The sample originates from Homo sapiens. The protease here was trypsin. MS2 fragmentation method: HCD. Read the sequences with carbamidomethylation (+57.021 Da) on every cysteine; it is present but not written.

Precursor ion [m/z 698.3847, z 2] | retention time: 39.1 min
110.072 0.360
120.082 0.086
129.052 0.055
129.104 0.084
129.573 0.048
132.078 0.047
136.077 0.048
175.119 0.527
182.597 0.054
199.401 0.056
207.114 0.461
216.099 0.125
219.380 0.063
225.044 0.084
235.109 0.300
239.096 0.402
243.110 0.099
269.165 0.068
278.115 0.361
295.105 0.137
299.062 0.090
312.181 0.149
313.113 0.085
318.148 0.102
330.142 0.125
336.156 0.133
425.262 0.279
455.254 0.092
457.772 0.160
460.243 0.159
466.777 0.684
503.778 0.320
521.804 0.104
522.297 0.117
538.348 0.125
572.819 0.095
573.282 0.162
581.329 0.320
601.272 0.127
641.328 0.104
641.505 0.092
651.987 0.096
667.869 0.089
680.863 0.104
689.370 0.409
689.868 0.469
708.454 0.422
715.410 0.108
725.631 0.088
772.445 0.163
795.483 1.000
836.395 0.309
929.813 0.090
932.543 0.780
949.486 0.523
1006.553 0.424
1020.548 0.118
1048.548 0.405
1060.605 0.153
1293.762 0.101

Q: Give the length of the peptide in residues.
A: Length: 12 residues.

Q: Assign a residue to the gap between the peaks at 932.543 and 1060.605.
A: Subtraction gives 128.062, which matches the residue mass of glutamine (Q) (128.059).

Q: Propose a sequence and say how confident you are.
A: SFTQHSGLILHR, 0.99

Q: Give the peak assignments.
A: 110.072 [imm. H]; 120.082 [imm. F]; 175.119 [y1]; 207.114 [a2]; 235.109 [b2]; 312.181 [y2]; 318.148 [b3-H2O]; 336.156 [b3]; 425.262 [y3]; 457.772 [y8-H2O++]; 466.777 [y8++]; 521.804 [y9-H2O++]; 522.297 [y9-NH3++]; 538.348 [y4]; 572.819 [y10-NH3++]; 573.282 [a5]; 581.329 [y10++]; 601.272 [b5]; 689.370 [p-H2O++]; 689.868 [p-NH3++]; 708.454 [y6]; 795.483 [y7]; 932.543 [y8]; 1060.605 [y9]

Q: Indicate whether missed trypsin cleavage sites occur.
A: The peptide contains none.

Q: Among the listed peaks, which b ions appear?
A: b2, b3 and b5.